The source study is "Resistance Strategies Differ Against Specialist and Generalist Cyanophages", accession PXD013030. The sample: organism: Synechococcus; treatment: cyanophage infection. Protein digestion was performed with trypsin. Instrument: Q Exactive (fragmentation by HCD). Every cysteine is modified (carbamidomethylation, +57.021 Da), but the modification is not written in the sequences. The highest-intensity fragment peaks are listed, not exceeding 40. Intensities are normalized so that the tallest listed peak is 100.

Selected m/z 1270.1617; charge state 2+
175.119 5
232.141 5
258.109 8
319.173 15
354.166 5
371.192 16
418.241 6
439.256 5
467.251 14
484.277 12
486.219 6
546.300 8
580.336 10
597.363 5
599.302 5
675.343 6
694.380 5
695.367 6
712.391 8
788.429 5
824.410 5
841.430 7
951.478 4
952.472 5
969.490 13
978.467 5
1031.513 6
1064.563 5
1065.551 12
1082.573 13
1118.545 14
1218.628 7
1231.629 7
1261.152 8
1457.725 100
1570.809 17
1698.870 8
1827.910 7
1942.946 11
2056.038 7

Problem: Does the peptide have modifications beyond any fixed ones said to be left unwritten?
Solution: None to report.

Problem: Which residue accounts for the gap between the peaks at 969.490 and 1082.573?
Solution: The interval measures 113.083 and matches leucine or isoleucine (L/I), residue mass 113.084.

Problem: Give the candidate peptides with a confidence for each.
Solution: QELLLDEQLPELSNELEQVSGR
ID confidence: fairly high
Close rivals: nothing close

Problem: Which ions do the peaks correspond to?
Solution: y1 = 175.119, y2 = 232.141, b2 = 258.109, y3 = 319.173, b3-NH3 = 354.166, b3 = 371.192, y4 = 418.241, b4-NH3 = 467.251, b4 = 484.277, int. LDEQ = 486.219, y5 = 546.300, b5-NH3 = 580.336, b5 = 597.363, y6 = 675.343, b6-H2O = 694.380, b6-NH3 = 695.367, b6 = 712.391, y7 = 788.429, b7-NH3 = 824.410, b7 = 841.430, b8-H2O = 951.478, b8-NH3 = 952.472, b8 = 969.490, y9 = 1031.513, b9-H2O = 1064.563, b9-NH3 = 1065.551, b9 = 1082.573, y10 = 1118.545, y11 = 1231.629, parent-H2O(2+) = 1261.152, y13 = 1457.725, y14 = 1570.809, y15 = 1698.870, y16 = 1827.910, y17 = 1942.946, y18 = 2056.038

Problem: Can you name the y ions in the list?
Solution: y1, y2, y3, y4, y5, y6, y7, y9, y10, y11, y13, y14, y15, y16, y17 and y18.